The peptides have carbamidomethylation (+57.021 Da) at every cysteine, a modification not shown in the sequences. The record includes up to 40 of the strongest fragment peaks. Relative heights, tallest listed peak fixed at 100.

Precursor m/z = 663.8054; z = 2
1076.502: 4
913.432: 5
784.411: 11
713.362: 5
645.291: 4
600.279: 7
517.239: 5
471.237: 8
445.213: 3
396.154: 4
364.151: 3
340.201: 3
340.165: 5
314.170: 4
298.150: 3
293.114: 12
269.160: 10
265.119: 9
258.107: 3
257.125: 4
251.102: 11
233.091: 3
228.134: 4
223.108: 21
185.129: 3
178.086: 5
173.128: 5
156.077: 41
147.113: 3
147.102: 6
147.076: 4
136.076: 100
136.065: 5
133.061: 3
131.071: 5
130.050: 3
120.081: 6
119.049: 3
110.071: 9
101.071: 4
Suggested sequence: YSYEALEMALH (99%)
PTMs: none | Formula: C60H87N13O19S | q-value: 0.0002 | Neutral mass: 1325.596 Da | Order not shown by the fragments: Y1-S2, E4-A5
Peak identities: y1 (156.077), y2 (269.160), y3 (340.201), y4 (471.237), y5 (600.279), y6 (713.362), y8 (913.432), y9 (1076.502), b2 (251.102), b2-H2O (233.091), b3-H2O (396.154), a2 (223.108), int AL (185.129), int YE-CO (265.119), int YE (293.114), int EAL (314.170), int YEA (364.151), int ALEM (445.213), H immonium (110.071), Y immonium (136.076)

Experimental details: Cleavage enzyme: trypsin. The fragmentation method was HCD, and the measurements were made on Q Exactive HF.